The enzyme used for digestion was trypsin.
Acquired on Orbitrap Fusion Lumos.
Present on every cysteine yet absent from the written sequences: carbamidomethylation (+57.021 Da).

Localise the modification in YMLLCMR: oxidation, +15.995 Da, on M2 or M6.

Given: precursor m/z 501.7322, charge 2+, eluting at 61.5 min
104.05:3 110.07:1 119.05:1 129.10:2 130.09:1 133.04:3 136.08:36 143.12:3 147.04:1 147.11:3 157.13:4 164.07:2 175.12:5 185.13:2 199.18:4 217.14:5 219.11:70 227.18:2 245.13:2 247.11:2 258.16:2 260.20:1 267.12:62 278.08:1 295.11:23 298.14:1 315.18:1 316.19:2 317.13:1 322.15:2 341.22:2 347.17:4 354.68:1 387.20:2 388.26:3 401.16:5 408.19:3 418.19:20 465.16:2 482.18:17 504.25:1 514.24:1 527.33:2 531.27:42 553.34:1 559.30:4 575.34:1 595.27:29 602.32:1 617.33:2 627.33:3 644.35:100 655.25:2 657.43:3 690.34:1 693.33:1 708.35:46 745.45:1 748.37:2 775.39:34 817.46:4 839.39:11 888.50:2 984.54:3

For b2 at 295.11, y4 at 595.27 and y5 at 708.35, M6 gives a match and placement on M2 gives none. So it is M6: YMLLCM(ox)R.

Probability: 0.99
Fragment annotation:
104.05  imm(M)
133.04  imm(C(cam))
136.08  imm(Y)
175.12  y1
258.16  y2-CH4SO
267.12  a2
295.11  b2
298.14  y4^2
322.15  y2
354.68  y5^2
387.20  LLC internal
408.19  b3
418.19  y3-CH4SO
465.16  y3-NH3
482.18  y3
531.27  y4-CH4SO
595.27  y4
644.35  y5-CH4SO
708.35  y5
775.39  y6-CH4SO
839.39  y6